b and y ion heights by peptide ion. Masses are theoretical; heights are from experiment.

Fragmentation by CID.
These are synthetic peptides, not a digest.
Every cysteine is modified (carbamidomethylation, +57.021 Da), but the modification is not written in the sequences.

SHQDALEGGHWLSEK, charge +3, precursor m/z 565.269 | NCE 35
182.097 (1) <y3++>
225.098 (39) <b2>
270.114 (1) <b5++>
276.155 (3) <y2>
353.157 (9) <b3>
363.187 (13) <y3>
391.177 (2) <b7++>
400.208 (10) <y6++>
419.688 (2) <b8++>
428.719 (7) <y7++>
448.199 (7) <b9++>
457.230 (43) <y8++>
468.184 (10) <b4>
476.271 (13) <y4>
516.728 (18) <b10++>
521.751 (13) <y9++>
539.221 (28) <b5>
578.293 (6) <y10++>
609.768 (13) <b11++>
613.812 (20) <y11++>
652.305 (26) <b6>
662.351 (28) <y5>
666.310 (21) <b12++>
671.325 (35) <y12++>
709.826 (7) <b13++>
735.355 (100) <y13++>
774.347 (19) <b14++>
781.348 (15) <b7>
799.410 (5) <y6>
803.884 (2) <y14++>
838.369 (3) <b8>
856.431 (4) <y7>
895.390 (7) <b9>
913.453 (21) <y8>
1032.449 (2) <b10>
1042.495 (12) <y9>
1155.579 (1) <y10>
1218.529 (1) <b11>
1226.616 (1) <y11>
1341.643 (1) <y12>

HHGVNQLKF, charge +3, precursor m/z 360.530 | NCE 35
138.066 (2) <b2++>
166.086 (67) <y1>
204.136 (1) <y3++>
216.111 (24) <b4++>
268.166 (10) <y4++>
273.133 (75) <b5++>
275.125 (22) <b2>
294.181 (24) <y2>
325.187 (58) <y5++>
332.147 (27) <b3>
337.162 (100) <b6++>
374.721 (1) <y6++>
393.704 (22) <b7++>
403.232 (5) <y7++>
407.265 (63) <y3>
431.215 (56) <b4>
457.751 (39) <b8++>
471.761 (2) <y8++>
535.324 (28) <y4>
545.258 (13) <b5>
649.367 (37) <y5>
673.316 (5) <b6>
748.435 (1) <y6>
786.401 (16) <b7>

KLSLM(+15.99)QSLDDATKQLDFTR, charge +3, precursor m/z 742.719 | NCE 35
212.121 (1) <y3++>
242.186 (5) <b2>
276.167 (5) <y2>
295.173 (1) <b5++>
326.177 (1) <y5++>
329.218 (2) <b3>
359.202 (2) <b6++>
390.206 (2) <y6++>
402.718 (2) <b7++>
423.235 (54) <y3>
442.302 (5) <b4>
454.253 (17) <y7++>
459.260 (5) <b8++>
504.777 (10) <y8++>
516.773 (3) <b9++>
538.262 (29) <y4>
540.296 (25) <y9++>
574.287 (6) <b10++>
589.338 (11) <b5>
597.809 (61) <y10++>
651.346 (42) <y5>
655.323 (12) <y11++>
660.329 (12) <b12++>
711.865 (21) <y12++>
717.396 (8) <b6>
724.377 (54) <b13++>
755.381 (10) <y13++>
779.405 (91) <y6>
788.406 (14) <b14++>
804.428 (11) <b7>
819.410 (12) <y14++>
844.948 (16) <b15++>
892.928 (16) <y15++>
902.461 (61) <b16++>
907.500 (22) <y7>
917.512 (15) <b8>
949.470 (15) <y16++>
975.996 (6) <b17++>
992.986 (100) <y17++>
1008.547 (19) <y8>
1026.520 (11) <b18++>
1032.539 (26) <b9>
1049.528 (68) <y18++>
1079.584 (6) <y9>
1147.566 (19) <b10>
1194.611 (8) <y10>
1218.604 (8) <b11>
1309.638 (7) <y11>
1319.651 (14) <b12>
1422.722 (1) <y12>
1447.746 (4) <b13>
1509.754 (1) <y13>
1637.813 (1) <y14>

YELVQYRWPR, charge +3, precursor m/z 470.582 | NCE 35
175.119 (1) <y1>
229.629 (1) <y3++>
272.172 (1) <y2>
293.113 (14) <b2>
307.680 (1) <y4++>
389.211 (1) <y5++>
406.197 (2) <b3>
453.241 (4) <y6++>
502.775 (8) <y7++>
505.266 (1) <b4>
559.317 (100) <y8++>
569.788 (1) <b8++>
623.838 (15) <y9++>
633.324 (1) <b5>
777.415 (1) <y5>
796.388 (1) <b6>
952.489 (1) <b7>

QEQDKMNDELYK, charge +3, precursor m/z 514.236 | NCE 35
147.113 (2) <y1>
155.592 (1) <y2++>
212.134 (1) <y3++>
258.108 (6) <b2>
310.176 (11) <y2>
315.148 (1) <b5++>
334.169 (10) <y5++>
380.668 (1) <b6++>
386.167 (4) <b3>
391.190 (11) <y6++>
423.260 (28) <y3>
437.690 (5) <b7++>
456.710 (23) <y7++>
495.203 (4) <b8++>
501.194 (2) <b4>
520.758 (19) <y8++>
552.303 (22) <y4>
559.725 (2) <b9++>
578.271 (100) <y9++>
616.267 (4) <b10++>
629.289 (2) <b5>
642.300 (65) <y10++>
667.330 (29) <y5>
697.798 (10) <b11++>
706.822 (8) <y11++>
760.329 (1) <b6>
781.373 (32) <y6>
874.372 (1) <b7>
912.413 (6) <y7>
1040.508 (1) <y8>
1231.526 (1) <b10>

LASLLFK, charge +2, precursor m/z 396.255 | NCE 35
147.113 (1) <y1>
185.128 (30) <b2>
272.160 (2) <b3>
294.181 (4) <y2>
304.194 (1) <y5++>
385.245 (1) <b4>
407.265 (5) <y3>
498.329 (1) <b5>
520.349 (3) <y4>
607.381 (100) <y5>
645.397 (1) <b6>
678.419 (18) <y6>

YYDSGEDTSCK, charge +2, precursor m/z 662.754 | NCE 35
305.629 (1) <y5++>
307.143 (2) <y2>
327.134 (19) <b2>
370.150 (1) <y6++>
394.175 (6) <y3>
398.661 (1) <y7++>
442.161 (16) <b3>
442.177 (16) <y8++>
495.223 (9) <y4>
499.690 (1) <y9++>
529.193 (6) <b4>
581.222 (4) <y10++>
586.214 (3) <b5>
610.250 (14) <y5>
715.257 (4) <b6>
739.293 (8) <y6>
796.314 (23) <y7>
830.284 (5) <b7>
883.346 (35) <y8>
931.332 (3) <b8>
998.373 (100) <y9>
1018.364 (1) <b9>
1161.436 (6) <y10>
1178.394 (2) <b10>

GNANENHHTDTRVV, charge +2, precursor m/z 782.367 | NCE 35
357.152 (2) <b4>
414.222 (1) <y7++>
437.681 (1) <b8++>
474.303 (100) <y4>
482.752 (2) <y8++>
539.773 (1) <y9++>
545.719 (1) <b10++>
589.330 (4) <y5>
661.316 (6) <y11++>
674.293 (22) <b12++>
690.378 (19) <y6>
696.834 (9) <y12++>
723.827 (19) <b13++>
737.296 (71) <b7>
827.437 (25) <y7>
874.355 (15) <b8>
964.496 (13) <y8>
975.403 (5) <b9>
1078.539 (12) <y9>
1090.430 (73) <b10>
1191.477 (1) <b11>
1207.581 (1) <y10>

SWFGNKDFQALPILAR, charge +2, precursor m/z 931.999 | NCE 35
274.119 (2) <b2>
359.240 (7) <y3>
421.187 (2) <b3>
441.282 (1) <y8++>
472.324 (1) <y4>
478.208 (1) <b4>
569.377 (100) <y5>
572.330 (1) <y10++>
591.272 (2) <b10++>
592.251 (3) <b5>
636.377 (6) <y11++>
682.461 (33) <y6>
693.399 (5) <y12++>
696.341 (1) <b12++>
720.346 (4) <b6>
721.909 (29) <y13++>
752.883 (2) <b13++>
753.498 (34) <y7>
795.444 (92) <y14++>
809.425 (2) <b14++>
835.373 (23) <b7>
881.557 (32) <y8>
888.483 (10) <y15++>
982.442 (8) <b8>
1028.625 (52) <y9>
1110.500 (10) <b9>
1143.652 (72) <y10>
1181.537 (8) <b10>
1271.747 (18) <y11>
1294.621 (39) <b11>
1385.790 (6) <y12>
1391.674 (1) <b12>
1442.811 (13) <y13>
1504.758 (6) <b13>
1589.880 (5) <y14>
1617.842 (3) <b14>
1688.880 (5) <b15>

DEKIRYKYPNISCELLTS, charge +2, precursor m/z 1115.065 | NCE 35
373.172 (1) <b3>
433.266 (1) <y4>
486.256 (2) <b4>
562.308 (1) <y5>
597.319 (1) <b9++>
642.357 (7) <b5>
654.341 (1) <b10++>
710.883 (2) <b11++>
722.339 (2) <y6>
754.399 (1) <b12++>
794.390 (1) <y13++>
805.420 (5) <b6>
809.371 (3) <y7>
834.414 (3) <b13++>
872.440 (2) <y14++>
898.935 (15) <b14++>
922.455 (4) <y8>
928.982 (7) <y15++>
933.515 (43) <b7>
955.477 (43) <b15++>
993.030 (16) <y16++>
1012.019 (100) <b16++>
1036.498 (4) <y9>
1057.551 (100) <y17++>
1062.543 (79) <b17++>
1096.579 (83) <b8>
1133.551 (17) <y10>
1193.631 (3) <b9>
1296.614 (18) <y11>
1307.674 (5) <b10>
1420.758 (22) <b11>
1424.709 (7) <y12>
1507.790 (3) <b12>
1587.772 (3) <y13>
1667.821 (1) <b13>
1743.873 (3) <y14>
1796.864 (1) <b14>
1856.958 (1) <y15>
1909.948 (1) <b15>
1985.052 (1) <y16>